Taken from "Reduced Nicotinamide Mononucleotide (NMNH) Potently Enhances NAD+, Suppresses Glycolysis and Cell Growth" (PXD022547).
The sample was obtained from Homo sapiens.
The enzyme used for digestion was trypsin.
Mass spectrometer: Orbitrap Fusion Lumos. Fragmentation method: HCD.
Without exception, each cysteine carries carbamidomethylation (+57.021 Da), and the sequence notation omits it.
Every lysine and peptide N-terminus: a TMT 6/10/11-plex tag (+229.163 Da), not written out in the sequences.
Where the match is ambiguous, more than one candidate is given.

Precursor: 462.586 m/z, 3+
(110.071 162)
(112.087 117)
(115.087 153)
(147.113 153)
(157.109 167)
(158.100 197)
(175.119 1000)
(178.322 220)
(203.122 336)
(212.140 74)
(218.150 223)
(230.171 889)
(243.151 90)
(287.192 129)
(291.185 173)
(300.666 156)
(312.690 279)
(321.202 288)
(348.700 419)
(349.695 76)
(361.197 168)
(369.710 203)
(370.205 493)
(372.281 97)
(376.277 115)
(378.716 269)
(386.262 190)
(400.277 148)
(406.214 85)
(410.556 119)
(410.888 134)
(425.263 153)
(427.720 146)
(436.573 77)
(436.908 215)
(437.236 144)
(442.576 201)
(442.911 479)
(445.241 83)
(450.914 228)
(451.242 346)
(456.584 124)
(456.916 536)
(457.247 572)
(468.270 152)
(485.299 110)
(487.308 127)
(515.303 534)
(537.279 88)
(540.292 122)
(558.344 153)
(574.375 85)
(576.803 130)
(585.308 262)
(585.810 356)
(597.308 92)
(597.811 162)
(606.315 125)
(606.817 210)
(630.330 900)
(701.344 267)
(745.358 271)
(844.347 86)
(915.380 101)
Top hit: GLDDDRGPRR
Estimated probability: 0.99
Could also be: n/a
PTMs: only the fixed ones; Share of listed intensity explained: 52%; Measured neutral mass: 1384.736 Da; Order not fixed by the main ion series: G7-R9
Marked peaks: 175.119 [y1], 485.299 [y4], 243.151 [y4^2+], 321.202 [y5^2+], 378.716 [y6^2+], 287.192 [b1], 400.277 [b2], 515.303 [b3], 630.330 [b4], 745.358 [b5], 157.109 [y1-18], 468.270 [y4-17], 312.690 [y5-17^2+], 369.710 [y6-18^2+], 370.205 [y6-17^2+], 427.720 [y7-17^2+], 597.811 [b9-17^2+], 372.281 [a2], 487.308 [a3], 456.584 [prec-18^3+], 456.916 [prec-17^3+], 112.087 [imm. R-17], 230.171 [intact tag], 457.247 [prec-17^3+ M+1]